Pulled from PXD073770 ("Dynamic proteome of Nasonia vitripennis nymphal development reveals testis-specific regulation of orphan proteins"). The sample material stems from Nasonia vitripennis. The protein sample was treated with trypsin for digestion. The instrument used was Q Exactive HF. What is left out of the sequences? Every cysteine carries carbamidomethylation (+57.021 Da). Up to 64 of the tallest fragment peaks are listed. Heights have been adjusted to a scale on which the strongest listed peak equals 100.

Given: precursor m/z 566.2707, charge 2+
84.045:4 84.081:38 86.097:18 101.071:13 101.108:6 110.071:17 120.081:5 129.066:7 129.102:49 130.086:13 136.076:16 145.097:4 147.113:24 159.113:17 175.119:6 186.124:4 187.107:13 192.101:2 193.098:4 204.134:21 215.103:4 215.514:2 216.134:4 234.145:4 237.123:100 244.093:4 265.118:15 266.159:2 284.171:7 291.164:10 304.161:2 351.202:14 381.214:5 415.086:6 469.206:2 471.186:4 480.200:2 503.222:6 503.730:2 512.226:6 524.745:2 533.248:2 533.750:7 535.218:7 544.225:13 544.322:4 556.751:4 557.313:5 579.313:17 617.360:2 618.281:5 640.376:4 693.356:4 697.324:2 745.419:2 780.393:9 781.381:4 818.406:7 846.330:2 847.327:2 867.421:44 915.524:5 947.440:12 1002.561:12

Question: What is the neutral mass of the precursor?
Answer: 1130.527 Da; that is (m/z − 1.00728) times 2.

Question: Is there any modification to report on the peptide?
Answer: No, nothing to report.

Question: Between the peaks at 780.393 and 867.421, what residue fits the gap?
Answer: Between the peaks lies a gap of 87.028, matching serine (S), for which the residue mass is 87.032.

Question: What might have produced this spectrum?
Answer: TYSSNPTFSK
Estimated probability: 99%
Next best: n/a

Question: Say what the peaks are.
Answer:
84.081 → Imm-K-NH3
101.108 → Imm-K
120.081 → Imm-F
129.102 → y1-H2O
130.086 → y1-NH3
136.076 → Imm-Y
147.113 → y1
216.134 → y2-H2O
234.145 → y2
237.123 → a2
265.118 → b2
381.214 → y3
535.218 → b5-H2O
579.313 → y5
693.356 → y6
780.393 → y7
867.421 → y8